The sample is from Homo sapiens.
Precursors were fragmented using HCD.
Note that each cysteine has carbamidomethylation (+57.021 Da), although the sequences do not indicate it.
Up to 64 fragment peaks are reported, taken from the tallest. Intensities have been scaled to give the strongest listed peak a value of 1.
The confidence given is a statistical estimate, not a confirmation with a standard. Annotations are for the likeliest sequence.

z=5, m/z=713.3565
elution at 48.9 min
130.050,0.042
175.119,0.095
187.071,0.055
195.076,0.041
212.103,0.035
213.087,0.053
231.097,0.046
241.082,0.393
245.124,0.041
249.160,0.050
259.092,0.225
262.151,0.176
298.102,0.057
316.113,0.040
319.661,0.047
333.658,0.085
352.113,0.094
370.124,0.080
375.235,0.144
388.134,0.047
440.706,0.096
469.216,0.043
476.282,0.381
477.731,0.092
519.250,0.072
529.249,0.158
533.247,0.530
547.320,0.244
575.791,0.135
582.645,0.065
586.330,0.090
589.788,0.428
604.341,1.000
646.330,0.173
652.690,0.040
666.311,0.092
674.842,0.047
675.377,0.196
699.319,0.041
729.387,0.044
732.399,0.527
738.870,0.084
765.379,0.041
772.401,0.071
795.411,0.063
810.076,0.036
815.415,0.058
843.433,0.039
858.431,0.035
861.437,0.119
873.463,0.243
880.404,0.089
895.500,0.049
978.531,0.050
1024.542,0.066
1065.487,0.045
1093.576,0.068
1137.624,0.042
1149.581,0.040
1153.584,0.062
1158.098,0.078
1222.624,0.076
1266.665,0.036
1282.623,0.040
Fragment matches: 175.119 -> y1, 262.151 -> y2, 375.235 -> y3, 476.282 -> y4, 547.320 -> y5, 604.341 -> y6, 675.377 -> y7, 732.399 -> y8, 861.437 -> y9, 529.249 -> b4, 666.311 -> b5, 333.658 -> b5^2, 765.379 -> b6, 880.404 -> b7, 440.706 -> b7^2, 469.216 -> b8^2, 1065.487 -> b9, 533.247 -> b9^2, 589.788 -> b10^2, 646.330 -> b11^2, 674.842 -> b12^2, 738.870 -> b13^2, 795.411 -> b14^2, 873.463 -> b15^2, 582.645 -> b15^3, 978.531 -> b17^2, 652.690 -> b17^3, 1093.576 -> b19^2, 729.387 -> b19^3, 1158.098 -> b20^2, 772.401 -> b20^3, 1222.624 -> b21^2, 815.415 -> b21^3, 858.431 -> b22^3, 245.124 -> y2-17, 586.330 -> y6-18, 843.433 -> y9-18, 1149.581 -> b20-17^2, 187.071 -> int(EG), 213.087 -> int(TE-18), 231.097 -> int(TE), 241.082 -> int(EE-18), 259.092 -> int(EE), 298.102 -> int(EEG-18), 316.113 -> int(EEG), 370.124 -> int(EEE-18), 388.134 -> int(EEE), 699.319 -> int(PLTEEE)
Suggested sequence: RAWDHVDGQILGQLRPLTEEEEEEGAGATLSR (confidence 99%)
Molecular formula: C151H240N46O54
Calculated monoisotopic mass: 3561.7448 Da
Precursor mass error: +0.4 ppm
Bond coverage: 26 of 31
Observed mass: 3561.746 Da
Order not shown by the fragments: R1-D4, P16-L17, T18-E19